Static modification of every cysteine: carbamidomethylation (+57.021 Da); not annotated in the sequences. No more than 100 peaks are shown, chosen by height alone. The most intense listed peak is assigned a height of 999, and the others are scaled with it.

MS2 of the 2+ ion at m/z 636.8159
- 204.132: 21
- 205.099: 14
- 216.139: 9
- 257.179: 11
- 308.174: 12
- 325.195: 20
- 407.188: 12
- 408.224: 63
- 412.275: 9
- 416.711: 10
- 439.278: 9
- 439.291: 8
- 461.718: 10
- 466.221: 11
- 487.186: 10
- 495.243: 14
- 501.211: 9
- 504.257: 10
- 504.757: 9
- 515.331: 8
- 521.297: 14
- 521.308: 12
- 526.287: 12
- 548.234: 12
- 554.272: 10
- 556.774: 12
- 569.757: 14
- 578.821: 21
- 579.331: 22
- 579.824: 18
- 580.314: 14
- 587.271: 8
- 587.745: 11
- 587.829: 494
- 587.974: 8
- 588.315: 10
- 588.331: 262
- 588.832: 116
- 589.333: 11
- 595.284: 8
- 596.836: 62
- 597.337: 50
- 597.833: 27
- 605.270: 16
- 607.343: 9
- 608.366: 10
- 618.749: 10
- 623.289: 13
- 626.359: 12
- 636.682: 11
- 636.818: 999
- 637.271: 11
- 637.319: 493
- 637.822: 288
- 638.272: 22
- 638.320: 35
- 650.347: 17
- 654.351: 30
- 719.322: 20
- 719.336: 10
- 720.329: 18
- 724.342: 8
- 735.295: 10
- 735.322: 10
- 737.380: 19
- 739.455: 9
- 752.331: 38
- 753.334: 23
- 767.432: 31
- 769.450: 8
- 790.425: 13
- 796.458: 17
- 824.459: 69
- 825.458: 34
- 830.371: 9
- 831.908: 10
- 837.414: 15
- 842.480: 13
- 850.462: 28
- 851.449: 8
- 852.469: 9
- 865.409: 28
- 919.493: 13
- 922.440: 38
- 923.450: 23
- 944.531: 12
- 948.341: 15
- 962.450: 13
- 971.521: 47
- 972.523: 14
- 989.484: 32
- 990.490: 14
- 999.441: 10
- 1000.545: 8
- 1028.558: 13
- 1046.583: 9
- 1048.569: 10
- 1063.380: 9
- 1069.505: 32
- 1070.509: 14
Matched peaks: y2 at 204.132, y4 at 408.224, y5 at 521.308, y6 at 650.347, y7 at 737.380, y8 at 850.462, b5 at 623.289, b6 at 752.331, b7 at 865.409, b8 at 922.440, b8(2+) at 461.718, b9 at 1069.505, y9-H3PO4 at 919.493, y9-H2O at 999.441, b3-H3PO4 at 325.195, b5-H2O at 605.270, b6-H3PO4 at 654.351, b6-NH3 at 735.295, b7-H3PO4 at 767.432, b8-H3PO4 at 824.459, b9-H3PO4 at 971.521, b10-H3PO4 at 1028.558, a7 at 837.414, parent-H3PO4(2+) at 587.829, parent(2+) at 636.818, parent-H3PO4(2+) iso1 at 588.331, parent-H3PO4(2+) iso2 at 588.832, parent-H3PO4(2+) iso3 at 589.333, parent(2+) iso1 at 637.319, parent(2+) iso2 at 637.822, parent(2+) iso3 at 638.320, b6 iso1 at 753.334, b8-H3PO4 iso1 at 825.458, b8 iso1 at 923.450, b9-H3PO4 iso1 at 972.523, b9 iso1 at 1070.509
Best hit: RVS(ph)LSEIGFGK
Estimated confidence: 99%
Modifications: phosphorylation on S3
Calculated monoisotopic mass: 1271.6275 Da
Error: -8.1 ppm
Protein: Cyclin-dependent kinase 16 (CDK16, Q00536)
Position in protein: 151-161
Taxon: Homo sapiens
Neutral mass: 1271.617 Da
Order taken from the database: R1-S3, G10-K11

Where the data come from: The sample originates from Homo sapiens. Proteolysis was carried out with trypsin. Instrument used: autoflex.